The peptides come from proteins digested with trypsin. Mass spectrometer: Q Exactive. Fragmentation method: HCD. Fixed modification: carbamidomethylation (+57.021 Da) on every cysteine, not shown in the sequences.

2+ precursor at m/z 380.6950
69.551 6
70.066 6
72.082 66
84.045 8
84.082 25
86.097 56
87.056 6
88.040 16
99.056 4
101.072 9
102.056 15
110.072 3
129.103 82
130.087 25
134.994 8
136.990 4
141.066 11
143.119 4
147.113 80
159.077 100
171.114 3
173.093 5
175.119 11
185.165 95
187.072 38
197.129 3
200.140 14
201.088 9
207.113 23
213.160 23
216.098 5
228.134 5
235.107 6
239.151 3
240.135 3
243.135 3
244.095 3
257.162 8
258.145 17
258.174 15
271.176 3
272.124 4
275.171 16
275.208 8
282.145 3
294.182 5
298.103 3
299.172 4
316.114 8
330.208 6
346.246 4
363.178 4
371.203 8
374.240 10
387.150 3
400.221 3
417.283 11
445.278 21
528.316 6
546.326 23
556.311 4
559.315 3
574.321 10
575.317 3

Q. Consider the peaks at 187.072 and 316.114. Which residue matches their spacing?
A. The spacing of 129.042 matches glutamate (E), whose residue mass is 129.043.

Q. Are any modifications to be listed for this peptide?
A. None.

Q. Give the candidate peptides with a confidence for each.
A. {"DAEAVQK": "firm"}

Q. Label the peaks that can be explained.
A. a(2) (159.08), y(1)-H2O (129.10), y(1) (147.11), imm(V) (72.08), b(2) (187.07), y(1)-NH3 (130.09), imm(K-NH3) (84.08), y(4) (445.28), y(2)-NH3 (258.15), a(1) (88.04), y(2) (275.17), imm(E) (102.06), internal-VQ-CO (200.14), y(3) (374.24), y(5) (574.32), internal-AE (201.09), imm(Q) (101.07), y(2)-H2O (257.16), imm(E-H2O) (84.05), b(3) (316.11), internal-AE-CO (173.09), internal-VQ (228.13), y(5)-H2O (556.31), internal-AV-CO (143.12), internal-AVQ (299.17), internal-AEA (272.12), b(4) (387.15), internal-AV (171.11), b(3)-H2O (298.10)

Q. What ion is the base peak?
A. Assignment for m/z 159.077: a(2), i.e. the first 2 residues (DA), charge 1+, minus CO.

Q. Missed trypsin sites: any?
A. It has none.